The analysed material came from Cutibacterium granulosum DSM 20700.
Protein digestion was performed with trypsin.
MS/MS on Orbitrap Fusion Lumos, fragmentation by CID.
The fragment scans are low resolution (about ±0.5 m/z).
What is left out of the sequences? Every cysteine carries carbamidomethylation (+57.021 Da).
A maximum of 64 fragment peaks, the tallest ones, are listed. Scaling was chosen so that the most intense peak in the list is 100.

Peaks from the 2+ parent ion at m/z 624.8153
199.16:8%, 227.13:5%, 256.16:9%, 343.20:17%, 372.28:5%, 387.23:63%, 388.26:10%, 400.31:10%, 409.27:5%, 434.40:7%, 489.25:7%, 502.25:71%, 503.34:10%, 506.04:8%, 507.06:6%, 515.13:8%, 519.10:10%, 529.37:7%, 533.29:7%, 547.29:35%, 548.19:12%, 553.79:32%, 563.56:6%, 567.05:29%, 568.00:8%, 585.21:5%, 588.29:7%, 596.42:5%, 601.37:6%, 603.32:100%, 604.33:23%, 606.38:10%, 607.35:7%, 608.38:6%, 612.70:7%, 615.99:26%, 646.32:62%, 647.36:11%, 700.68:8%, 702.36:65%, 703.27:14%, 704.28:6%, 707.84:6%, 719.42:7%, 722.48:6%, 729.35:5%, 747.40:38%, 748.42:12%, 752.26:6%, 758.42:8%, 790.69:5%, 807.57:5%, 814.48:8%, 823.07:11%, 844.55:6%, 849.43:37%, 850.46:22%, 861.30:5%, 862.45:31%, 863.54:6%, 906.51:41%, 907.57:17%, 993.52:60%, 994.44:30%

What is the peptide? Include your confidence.
AAISGFVTDPDR, probability 0.99

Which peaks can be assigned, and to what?
256.16 is b3, 343.20 is b4, 372.28 is a5, 387.23 is y3, 388.26 is y3 13C, 400.31 is b5, 502.25 is y4, 503.34 is y4 13C, 529.37 is b6-H2O, 547.29 is b6, 548.19 is b6 13C, 553.79 is y10²⁺, 585.21 is y5-H2O, 603.32 is y5, 604.33 is y5 13C, 615.99 is precursor-H2O²⁺, 646.32 is b7, 647.36 is b7 13C, 702.36 is y6, 703.27 is y6 13C, 719.42 is a8, 729.35 is b8-H2O, 747.40 is b8, 748.42 is b8 13C, 844.55 is b9-H2O, 849.43 is y7, 850.46 is y7 13C, 862.45 is b9, 863.54 is b9 13C, 906.51 is y8, 907.57 is y8 13C, 993.52 is y9, 994.44 is y9 13C